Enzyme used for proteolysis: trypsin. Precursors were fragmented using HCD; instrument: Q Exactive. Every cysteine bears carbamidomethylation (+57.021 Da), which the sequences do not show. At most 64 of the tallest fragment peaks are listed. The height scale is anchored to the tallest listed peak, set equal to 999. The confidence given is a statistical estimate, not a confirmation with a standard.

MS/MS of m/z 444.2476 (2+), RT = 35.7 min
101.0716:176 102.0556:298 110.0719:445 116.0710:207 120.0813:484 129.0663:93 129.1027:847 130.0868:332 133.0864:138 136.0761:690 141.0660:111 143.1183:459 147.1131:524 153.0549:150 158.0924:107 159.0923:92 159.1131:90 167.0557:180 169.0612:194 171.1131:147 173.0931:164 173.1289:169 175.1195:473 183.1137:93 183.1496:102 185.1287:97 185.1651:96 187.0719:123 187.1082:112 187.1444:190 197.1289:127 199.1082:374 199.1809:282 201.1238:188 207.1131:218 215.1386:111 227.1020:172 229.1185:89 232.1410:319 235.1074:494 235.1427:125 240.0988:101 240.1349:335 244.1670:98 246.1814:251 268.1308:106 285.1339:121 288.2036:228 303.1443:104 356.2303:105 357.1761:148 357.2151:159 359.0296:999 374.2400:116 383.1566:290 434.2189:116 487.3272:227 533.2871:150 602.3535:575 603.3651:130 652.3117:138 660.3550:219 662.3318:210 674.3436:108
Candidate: EGVDLQVK
ID confidence: 90%
Elemental formula: C38H66N10O14
Calculated mass: 886.4760 Da
Backbone bonds with an ion: 6 of 7
Observed mass: 886.481 Da
Order taken from the database: E1-G2
Peak identities: 101.0716 [immonium Q] | 102.0556 [a1] | 129.1027 [y1-H2O] | 130.0868 [y1-NH3] | 147.1131 [y1] | 169.0612 [b2-H2O] | 187.0719 [b2] | 244.1670 [y4++] | 246.1814 [y2] | 268.1308 [b3-H2O] | 356.2303 [y3-H2O] | 357.1761 [int. DLQ] | 357.2151 [y3-NH3] | 374.2400 [y3] | 383.1566 [b4-H2O] | 487.3272 [y4] | 602.3535 [y5]